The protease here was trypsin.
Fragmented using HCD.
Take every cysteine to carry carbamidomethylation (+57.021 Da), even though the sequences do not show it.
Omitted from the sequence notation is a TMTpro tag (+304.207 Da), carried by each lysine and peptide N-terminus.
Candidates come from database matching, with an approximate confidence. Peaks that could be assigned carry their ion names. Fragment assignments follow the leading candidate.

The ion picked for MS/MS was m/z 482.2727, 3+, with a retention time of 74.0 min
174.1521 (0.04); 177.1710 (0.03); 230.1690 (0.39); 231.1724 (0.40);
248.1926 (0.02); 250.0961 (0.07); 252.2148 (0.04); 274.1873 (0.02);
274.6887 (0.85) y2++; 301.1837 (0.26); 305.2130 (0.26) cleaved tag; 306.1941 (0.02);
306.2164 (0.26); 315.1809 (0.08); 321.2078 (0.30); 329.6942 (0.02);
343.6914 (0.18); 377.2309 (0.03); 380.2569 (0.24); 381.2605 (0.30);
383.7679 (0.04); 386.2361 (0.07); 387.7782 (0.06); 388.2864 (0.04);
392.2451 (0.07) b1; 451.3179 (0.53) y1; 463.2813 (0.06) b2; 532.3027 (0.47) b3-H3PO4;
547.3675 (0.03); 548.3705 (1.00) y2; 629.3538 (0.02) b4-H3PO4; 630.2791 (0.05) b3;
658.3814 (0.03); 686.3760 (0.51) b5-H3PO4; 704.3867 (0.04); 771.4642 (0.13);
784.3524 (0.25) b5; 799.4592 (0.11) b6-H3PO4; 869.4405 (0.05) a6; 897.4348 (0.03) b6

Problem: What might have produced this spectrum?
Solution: SAS[Phospho]PGLPK
Match probability: 0.99